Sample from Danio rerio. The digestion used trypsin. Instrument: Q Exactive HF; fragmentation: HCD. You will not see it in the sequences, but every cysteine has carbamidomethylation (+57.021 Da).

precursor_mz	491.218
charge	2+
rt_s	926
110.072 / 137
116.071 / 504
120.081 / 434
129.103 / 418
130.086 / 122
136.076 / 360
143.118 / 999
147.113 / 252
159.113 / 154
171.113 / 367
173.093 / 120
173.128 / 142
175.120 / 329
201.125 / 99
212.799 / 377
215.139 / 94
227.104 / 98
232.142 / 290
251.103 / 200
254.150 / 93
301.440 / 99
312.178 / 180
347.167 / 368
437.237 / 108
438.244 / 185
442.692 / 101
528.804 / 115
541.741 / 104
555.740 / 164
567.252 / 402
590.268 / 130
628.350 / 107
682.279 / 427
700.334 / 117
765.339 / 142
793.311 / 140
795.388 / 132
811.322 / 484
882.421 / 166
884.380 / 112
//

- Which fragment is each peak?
  Y immonium	136.076
a2	143.118
b2	171.113
y1	175.120
y2	232.142
y3	347.167
y5	567.252
y6	682.279
y7-H2O	793.311
y7	811.322

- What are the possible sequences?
  GLEDGYN[+0.9840]GR
Probability correct: 0.98
Other possibilities: -

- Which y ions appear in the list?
  y1, y2, y3, y5, y6 and y7.